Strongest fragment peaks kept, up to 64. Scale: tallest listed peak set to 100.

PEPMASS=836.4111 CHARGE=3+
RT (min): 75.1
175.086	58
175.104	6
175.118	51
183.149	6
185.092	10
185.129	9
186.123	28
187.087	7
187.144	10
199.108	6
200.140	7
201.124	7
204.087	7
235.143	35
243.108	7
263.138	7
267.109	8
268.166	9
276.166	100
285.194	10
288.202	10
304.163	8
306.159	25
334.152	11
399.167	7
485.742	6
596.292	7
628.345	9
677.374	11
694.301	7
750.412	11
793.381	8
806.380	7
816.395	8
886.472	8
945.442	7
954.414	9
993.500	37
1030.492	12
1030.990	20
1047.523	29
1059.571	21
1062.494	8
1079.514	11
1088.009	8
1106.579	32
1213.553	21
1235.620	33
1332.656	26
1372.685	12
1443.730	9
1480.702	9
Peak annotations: y1 at 175.12, y2 at 276.17, y6 at 750.41, y8 at 993.50, y9 at 1106.58, y10 at 1235.62, y11 at 1372.69, y12 at 1443.73, y14^2+ at 816.40, y16^2+ at 945.44, y18^2+ at 1030.49, b2 at 263.14, b15-NH3^2+ at 806.38, a2 at 235.14, internal GK at 186.12, internal HE at 267.11, y18^2+ 13C at 1030.99
Candidates: {"VYGKGLEEGMAHEINEFIVDTR": "99%"}
PTMs: none
Molecular formula: C110H171N29O36S
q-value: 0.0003
Protein's organism: Dreissena polymorpha
Neutral mass: 2506.211 Da

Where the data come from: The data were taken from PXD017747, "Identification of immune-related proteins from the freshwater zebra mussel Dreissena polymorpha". Sample source (organism): Dreissena polymorpha. Digestion enzyme: trypsin. The mass spectrometer used for acquisition was Q Exactive HF.